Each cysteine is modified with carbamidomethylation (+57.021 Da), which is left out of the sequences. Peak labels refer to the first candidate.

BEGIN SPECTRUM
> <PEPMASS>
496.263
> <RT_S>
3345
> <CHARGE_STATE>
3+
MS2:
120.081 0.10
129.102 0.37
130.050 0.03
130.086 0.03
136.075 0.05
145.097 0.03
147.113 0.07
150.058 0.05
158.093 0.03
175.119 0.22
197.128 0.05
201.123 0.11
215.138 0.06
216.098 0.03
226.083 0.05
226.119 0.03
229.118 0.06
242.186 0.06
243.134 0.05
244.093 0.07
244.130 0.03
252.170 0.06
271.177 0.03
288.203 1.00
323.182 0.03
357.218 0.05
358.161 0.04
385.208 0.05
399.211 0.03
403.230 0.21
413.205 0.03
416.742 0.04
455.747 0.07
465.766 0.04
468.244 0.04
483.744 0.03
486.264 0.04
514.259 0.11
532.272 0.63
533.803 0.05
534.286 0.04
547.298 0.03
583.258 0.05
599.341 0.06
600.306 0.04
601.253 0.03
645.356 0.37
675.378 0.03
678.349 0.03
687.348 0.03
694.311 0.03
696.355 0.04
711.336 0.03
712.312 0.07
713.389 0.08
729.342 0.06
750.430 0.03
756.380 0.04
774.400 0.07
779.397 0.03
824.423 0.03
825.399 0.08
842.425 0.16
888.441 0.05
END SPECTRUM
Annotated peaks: 158.093 is y1-NH3, 175.119 is y1, 201.123 is internal DL-CO, 215.138 is internal LE-CO, 216.098 is internal EN-CO, 226.083 is internal EN-H2O, 229.118 is internal DL, 242.186 is b2, 243.134 is internal LE, 244.093 is internal EN, 244.130 is internal KD, 271.177 is y2-NH3, 288.203 is y2, 323.182 is y5²⁺, 358.161 is internal DLE, 403.230 is y3, 413.205 is b7-NH3²⁺, 514.259 is y4-H2O, 532.272 is y4, 599.341 is b5, 645.356 is y5, 678.349 is y11-H2O²⁺, 687.348 is y11²⁺, 696.355 is b6-NH3, 713.389 is b6, 774.400 is y6, 825.399 is b7-NH3, 842.425 is b7, 888.441 is y7
Peptide matches:
1) IKDLENELEDIR (99%)
Modified residues: none | Chemical formula: C63H107N17O24 | Explained intensity: 68% | Bonds covered: 9 of 11 | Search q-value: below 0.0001 | Source protein: B30.2/SPRY domain-containing protein (si:ch211-14a17.10, A0A8P4GA14) | Taxon: Dicentrarchus labrax

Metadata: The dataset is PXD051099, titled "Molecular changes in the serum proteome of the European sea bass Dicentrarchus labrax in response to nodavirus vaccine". organism=Dicentrarchus labrax. Protease for the digest: trypsin. The instrument in this experiment was Orbitrap Exploris 480.